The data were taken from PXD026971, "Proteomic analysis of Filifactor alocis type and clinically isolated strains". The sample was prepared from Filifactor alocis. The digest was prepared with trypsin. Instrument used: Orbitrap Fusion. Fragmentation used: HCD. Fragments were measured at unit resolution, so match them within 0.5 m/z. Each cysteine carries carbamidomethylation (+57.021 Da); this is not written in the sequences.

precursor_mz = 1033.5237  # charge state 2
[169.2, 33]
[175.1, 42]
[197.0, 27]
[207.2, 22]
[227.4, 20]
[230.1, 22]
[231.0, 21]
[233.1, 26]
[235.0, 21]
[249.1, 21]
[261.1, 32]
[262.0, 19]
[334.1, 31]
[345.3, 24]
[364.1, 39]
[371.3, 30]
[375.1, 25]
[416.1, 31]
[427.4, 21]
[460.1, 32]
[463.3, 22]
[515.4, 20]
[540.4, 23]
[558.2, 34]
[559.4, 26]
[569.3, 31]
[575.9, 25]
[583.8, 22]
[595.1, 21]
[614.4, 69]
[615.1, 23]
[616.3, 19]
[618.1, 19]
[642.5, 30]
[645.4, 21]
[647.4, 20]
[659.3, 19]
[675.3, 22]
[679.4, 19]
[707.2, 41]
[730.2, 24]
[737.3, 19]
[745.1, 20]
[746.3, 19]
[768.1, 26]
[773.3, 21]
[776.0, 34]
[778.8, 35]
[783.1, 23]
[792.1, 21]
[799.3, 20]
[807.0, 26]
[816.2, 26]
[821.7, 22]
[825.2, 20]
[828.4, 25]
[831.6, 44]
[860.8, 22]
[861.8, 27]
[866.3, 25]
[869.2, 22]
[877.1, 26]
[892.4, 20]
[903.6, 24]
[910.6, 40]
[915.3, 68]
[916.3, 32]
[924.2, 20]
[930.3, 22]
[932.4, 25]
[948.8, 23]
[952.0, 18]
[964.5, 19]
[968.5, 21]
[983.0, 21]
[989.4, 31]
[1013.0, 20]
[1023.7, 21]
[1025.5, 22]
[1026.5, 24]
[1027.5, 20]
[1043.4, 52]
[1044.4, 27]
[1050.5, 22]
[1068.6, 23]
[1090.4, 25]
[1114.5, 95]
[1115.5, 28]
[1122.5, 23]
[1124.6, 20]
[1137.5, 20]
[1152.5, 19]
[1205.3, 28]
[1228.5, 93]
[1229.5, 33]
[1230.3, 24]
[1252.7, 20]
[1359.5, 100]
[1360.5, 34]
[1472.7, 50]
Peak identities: 175.1 = y1 | 233.1 = a2 | 261.1 = b2 | 416.1 = y4 | 558.2 = y11^2+ | 614.4 = y6 | 707.2 = b6 | 915.3 = y9 | 916.3 = y9 M+1 | 1026.5 = y10-NH3 | 1027.5 = y10-NH3 M+1 | 1043.4 = y10 | 1044.4 = y10 M+1 | 1114.5 = y11 | 1115.5 = y11 M+1 | 1228.5 = y12 | 1229.5 = y12 M+1 | 1359.5 = y13 | 1360.5 = y13 M+1 | 1472.7 = y14
Peptide: IFGEFLMNAQGEDVVAGIR 99%
PTMs: none
Calculated monoisotopic mass: 2065.0303 Da
Matched intensity: 33%
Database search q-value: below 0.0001
Protein: Pyruvate, phosphate dikinase (ppdK, D6GPQ7)
Location: 267-285
Neutral mass: 2065.033 Da
Residues whose order the peaks leave open: I1-F2, G3-F5, G11-D13, A16-I18